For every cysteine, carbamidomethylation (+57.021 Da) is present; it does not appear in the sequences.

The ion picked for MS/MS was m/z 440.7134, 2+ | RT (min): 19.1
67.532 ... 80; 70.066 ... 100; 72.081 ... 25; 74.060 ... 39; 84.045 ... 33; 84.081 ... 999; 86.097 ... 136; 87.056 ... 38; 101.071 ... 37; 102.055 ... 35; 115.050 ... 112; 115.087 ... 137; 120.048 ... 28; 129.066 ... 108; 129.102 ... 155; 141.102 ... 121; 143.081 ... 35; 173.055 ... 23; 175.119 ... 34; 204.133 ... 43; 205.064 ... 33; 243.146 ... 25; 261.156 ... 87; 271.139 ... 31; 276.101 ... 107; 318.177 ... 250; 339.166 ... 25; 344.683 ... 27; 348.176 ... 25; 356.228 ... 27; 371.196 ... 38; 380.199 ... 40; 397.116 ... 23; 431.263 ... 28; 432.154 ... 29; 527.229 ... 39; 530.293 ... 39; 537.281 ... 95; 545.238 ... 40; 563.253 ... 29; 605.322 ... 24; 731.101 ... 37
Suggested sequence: AGM[Oxidation]SSLK[GG]G [secure, 99%]
Modifications: oxidation on M3 and a diglycine remnant of ubiquitin on K7
Chemical formula: C34H61N11O14S
Mass error: +0.3 ppm
Matched intensity: 24%
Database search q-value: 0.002
Taxon: Mus musculus
Order not fixed by the main ion series: A1-G2, K7-G8
Fragment ions: Imm-L/I (86.097); a2 (101.071); b2 (129.066); b3 (276.101); y2 (318.177); y3 (431.263); b5-18 (432.154); internal SSLK[GG] (530.293); b6-18 (545.238); b6 (563.253); y5 (605.322)

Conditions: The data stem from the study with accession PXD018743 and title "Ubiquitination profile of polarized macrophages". Species of origin: Mus musculus. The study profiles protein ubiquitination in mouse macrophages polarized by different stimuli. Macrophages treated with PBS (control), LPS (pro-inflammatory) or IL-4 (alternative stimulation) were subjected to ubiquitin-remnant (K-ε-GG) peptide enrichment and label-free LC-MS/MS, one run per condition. Sample conditions: material: macrophages; treatment: vehicle (PBS); extract: K-ε-GG ubiquitin remnant peptide enrichment. The peptides result from digestion with trypsin. Mass spectrometer: Q Exactive. Fragmentation method: HCD.